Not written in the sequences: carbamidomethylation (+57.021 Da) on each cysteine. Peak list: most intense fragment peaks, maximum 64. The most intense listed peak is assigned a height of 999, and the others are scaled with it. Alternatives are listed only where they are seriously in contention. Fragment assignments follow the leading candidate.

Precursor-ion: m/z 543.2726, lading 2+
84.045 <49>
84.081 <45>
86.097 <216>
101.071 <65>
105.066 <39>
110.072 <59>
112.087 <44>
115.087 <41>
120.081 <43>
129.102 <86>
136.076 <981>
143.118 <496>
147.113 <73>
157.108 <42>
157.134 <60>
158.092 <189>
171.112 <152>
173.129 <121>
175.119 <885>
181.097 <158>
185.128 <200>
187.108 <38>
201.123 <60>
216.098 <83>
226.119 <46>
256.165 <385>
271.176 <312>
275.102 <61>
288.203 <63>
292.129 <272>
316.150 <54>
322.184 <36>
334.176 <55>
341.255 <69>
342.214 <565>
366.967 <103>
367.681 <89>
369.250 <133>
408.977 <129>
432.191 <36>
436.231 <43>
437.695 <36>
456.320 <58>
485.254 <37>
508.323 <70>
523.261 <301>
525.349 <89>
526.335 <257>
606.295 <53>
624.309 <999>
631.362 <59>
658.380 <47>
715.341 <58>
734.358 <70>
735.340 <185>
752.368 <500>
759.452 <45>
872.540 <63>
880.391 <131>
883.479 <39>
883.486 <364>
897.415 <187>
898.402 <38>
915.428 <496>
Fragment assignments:
mz,ion
84.045,Imm-Q-NH3
86.097,Imm-L/I
101.071,Imm-Q
112.087,Imm-R-NH3
120.081,Imm-F
136.076,Imm-Y
143.118,a2
157.108,y1-H2O
158.092,y1-NH3
171.112,b2
175.119,y1
292.129,internal-YQ
322.184,y2
334.176,b3
367.681,y6-H2O++
436.231,y3
523.261,y4
606.295,y5-H2O
624.309,y5
734.358,y6-H2O
735.340,y6-NH3
752.368,y6
897.415,y7-H2O
898.402,y7-NH3
915.428,y7
Best hit: GIYQTSNFR - very high
Chemical formula: C48H72N14O15 | Monoisotopic mass: 1084.5302 Da | Error: +0.5 ppm | Matched intensity: 60% | Backbone bonds with an ion: 7 of 8 | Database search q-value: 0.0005 | Precursor neutral mass: 1084.531 Da

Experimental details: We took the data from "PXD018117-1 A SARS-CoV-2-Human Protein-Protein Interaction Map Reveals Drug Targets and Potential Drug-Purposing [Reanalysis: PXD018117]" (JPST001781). Tagged SARS-CoV-2 proteins expressed in human cells, affinity purified with interacting host proteins, digested and analysed by LC-MS/MS on a Q Exactive Plus; results processed with MaxQuant. Digestion enzyme: trypsin. The instrument was Q Exactive Plus.